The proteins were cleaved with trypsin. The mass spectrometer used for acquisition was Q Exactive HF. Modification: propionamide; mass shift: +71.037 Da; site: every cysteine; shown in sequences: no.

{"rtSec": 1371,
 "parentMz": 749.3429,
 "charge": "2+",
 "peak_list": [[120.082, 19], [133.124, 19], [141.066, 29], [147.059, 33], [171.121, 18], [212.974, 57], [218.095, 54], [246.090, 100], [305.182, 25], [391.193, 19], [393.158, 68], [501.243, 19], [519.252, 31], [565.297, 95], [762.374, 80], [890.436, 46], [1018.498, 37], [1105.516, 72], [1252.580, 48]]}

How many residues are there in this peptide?
13 amino acid residues.

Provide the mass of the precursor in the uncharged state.
1496.671 Da, found by subtracting 1.00728 from the m/z and multiplying the difference by 2.

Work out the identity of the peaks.
391.193 = y3 +TDR | 519.252 = y4 +Q | 762.374 = y7 +GSV | 890.436 = y8 +Q | 1018.498 = y9 +Q | 1105.516 = y10 +S | 1252.580 = y11 +F | 246.090 = b2 +CA | 393.158 = b3 +F | 501.243 = y4-H2O | 147.059 = a1 | 218.095 = a2 | 120.082 = Imm-F

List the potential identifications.
1. CAFSQQGSVQTDR, probability 99%

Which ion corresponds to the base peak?
Peak m/z 246.090 -> b2: the first 2 residues (CA), charge 1+.

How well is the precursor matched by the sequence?
Theoretical m/z = 749.3412, thus error = +2.3 ppm.

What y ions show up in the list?
y3, y4, y7, y8, y9, y10 and y11.